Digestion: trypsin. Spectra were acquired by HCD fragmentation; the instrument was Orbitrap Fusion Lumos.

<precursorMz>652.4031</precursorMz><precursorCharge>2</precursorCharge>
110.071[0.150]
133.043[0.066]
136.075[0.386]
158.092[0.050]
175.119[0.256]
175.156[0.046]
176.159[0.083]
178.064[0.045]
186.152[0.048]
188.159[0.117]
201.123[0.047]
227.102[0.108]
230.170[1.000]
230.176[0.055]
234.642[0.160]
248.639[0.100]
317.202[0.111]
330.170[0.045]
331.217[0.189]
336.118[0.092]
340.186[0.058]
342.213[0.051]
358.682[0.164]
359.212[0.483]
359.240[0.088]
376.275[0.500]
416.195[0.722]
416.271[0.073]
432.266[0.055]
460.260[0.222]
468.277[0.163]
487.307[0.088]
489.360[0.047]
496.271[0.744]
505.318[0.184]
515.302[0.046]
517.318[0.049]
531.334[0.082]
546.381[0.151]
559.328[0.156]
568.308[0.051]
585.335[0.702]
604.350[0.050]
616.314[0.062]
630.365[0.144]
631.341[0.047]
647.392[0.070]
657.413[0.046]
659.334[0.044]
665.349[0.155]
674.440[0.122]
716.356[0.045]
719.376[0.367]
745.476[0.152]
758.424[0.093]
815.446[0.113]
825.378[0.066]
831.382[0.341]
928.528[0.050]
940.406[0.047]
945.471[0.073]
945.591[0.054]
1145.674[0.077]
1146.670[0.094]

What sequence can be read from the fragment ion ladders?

From precursor m/z 652.4031 and charge 2+, the neutral mass comes to 1302.792 Da.

y series, C-terminal end first, starting from the mass of water plus a proton (19.018):
y1 376.275: +357.257 = K(+229.16)
y2 489.360: +113.085 = L/I
y3 546.381: +57.021 = G
y4 674.440: +128.059 = Q
y5 745.476: +71.036 = A
y7 945.591: +200.115 = a mass that would fit L/I + S, or T + V
Gap from the last y ion to MH+: 358.21 = E with the terminal +229.16

Start at 1.007 (a proton) and follow the b series from the N-terminus:
b1 359.212: +358.205 = E with the terminal +229.16
b2 460.260: +101.048 = T
b3 559.328: +99.068 = V
b4 630.365: +71.037 = A
b5 758.424: +128.059 = Q
b6 815.446: +57.022 = G
b7 928.528: +113.082 = L/I
Last b ion to MH+ minus water: 357.26 = K(+229.16)

(tmt)-ETVAQGLK(tmt), calculated mass 1302.791 Da, is the peptide that was matched. Caveat: nothing in these steps tells L from I.

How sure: firm, 99%
Peak identities: 230.170 tag ion | 331.217 a(1) | 359.212 b(1) | 376.275 y(1) | 432.266 a(2) | 460.260 b(2) | 489.360 y(2) | 531.334 a(3) | 546.381 y(3) | 559.328 b(3) | 630.365 b(4) | 657.413 y(4)-NH3 | 674.440 y(4) | 745.476 y(5) | 758.424 b(5) | 815.446 b(6) | 928.528 b(7) | 945.591 y(7)
Probable second peptide in the scan: (tmt)-EHYGDLADC(cam)C(cam)EK(tmt), charge 3, m/z 652.31; its peaks: 496.271 b(2) | 505.318 y(2) | 659.334 b(3) | 665.349 y(3) | 716.356 b(4) | 825.378 y(4) | 831.382 b(5) | 940.406 y(5)